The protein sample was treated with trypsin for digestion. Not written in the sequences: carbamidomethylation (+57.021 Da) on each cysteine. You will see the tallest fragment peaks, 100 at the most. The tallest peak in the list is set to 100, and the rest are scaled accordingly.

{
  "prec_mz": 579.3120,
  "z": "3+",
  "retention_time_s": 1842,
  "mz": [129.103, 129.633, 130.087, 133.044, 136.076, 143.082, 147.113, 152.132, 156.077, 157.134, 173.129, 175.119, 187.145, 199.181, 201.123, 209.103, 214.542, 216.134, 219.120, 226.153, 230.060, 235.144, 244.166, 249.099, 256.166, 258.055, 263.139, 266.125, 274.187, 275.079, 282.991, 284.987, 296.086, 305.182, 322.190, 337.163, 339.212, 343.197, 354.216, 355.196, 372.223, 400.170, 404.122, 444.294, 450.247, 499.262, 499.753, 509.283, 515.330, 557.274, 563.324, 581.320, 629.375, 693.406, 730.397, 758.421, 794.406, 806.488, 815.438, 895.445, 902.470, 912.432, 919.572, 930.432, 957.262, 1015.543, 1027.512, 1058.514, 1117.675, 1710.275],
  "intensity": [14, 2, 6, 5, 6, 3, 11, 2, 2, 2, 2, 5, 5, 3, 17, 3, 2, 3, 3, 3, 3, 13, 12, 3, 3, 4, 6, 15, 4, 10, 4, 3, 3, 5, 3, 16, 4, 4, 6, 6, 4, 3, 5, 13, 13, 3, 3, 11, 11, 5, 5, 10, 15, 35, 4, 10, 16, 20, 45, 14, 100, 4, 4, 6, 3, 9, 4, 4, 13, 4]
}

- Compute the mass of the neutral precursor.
  1734.914 Da, where the mass equals 3 times (m/z − 1.00728).

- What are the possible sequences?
  CNESKPTILLAHQPK
Probability correct: 99%

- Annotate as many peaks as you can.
  693.406,y6
806.488,y7
337.163,int AHQ
129.103,y1-H2O
1117.675,y10
450.247,int LAHQ
244.166,y2
509.283,y4
147.113,y1
275.079,b2
354.216,y3-H2O
930.432,b8
130.087,y1-NH3
355.196,y3-NH3
404.122,b3
133.044,a1
919.572,y8
912.432,b8-H2O
372.223,y3
258.055,b2-NH3
226.153,y2-H2O
400.170,b7-H2O²⁺
322.190,int LAH